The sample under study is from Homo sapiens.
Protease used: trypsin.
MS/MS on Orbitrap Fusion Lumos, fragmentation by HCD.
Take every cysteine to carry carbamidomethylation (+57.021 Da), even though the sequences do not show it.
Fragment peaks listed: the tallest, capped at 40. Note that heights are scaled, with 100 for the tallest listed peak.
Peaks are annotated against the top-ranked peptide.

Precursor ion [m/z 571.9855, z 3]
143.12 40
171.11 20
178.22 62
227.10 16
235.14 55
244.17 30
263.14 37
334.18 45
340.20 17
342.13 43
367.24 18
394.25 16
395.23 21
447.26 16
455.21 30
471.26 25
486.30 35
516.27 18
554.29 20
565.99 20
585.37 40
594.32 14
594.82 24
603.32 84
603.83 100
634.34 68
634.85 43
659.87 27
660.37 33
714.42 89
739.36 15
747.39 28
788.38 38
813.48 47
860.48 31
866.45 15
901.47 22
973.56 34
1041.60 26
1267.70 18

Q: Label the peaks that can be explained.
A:
244.17  y2 +PK
486.30  y3 +K[+114.0429]
585.37  y4 +V
714.42  y5 +E
813.48  y6 +V
1041.60  y8 +DL
1267.70  y10 +PE
263.14  b2 +VY
334.18  b3 +A
447.26  b4 +L
788.38  b7 +PED
901.47  b8 +L
235.14  a2
227.10  int. PE
340.20  int. K[+114.0429]P
342.13  int. PED
455.21  int. LPED
471.26  int. EVK[+114.0429]

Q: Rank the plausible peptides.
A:
* VYALPEDLVEVK[+114.0429]PK (fairly high, 95%)

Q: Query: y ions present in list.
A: y2, y3, y4, y5, y6, y8 and y10.

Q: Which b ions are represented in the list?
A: b2, b3, b4, b7 and b8.

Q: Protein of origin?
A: Plastin-3 (PLS3, P13797), residues 600 to 613.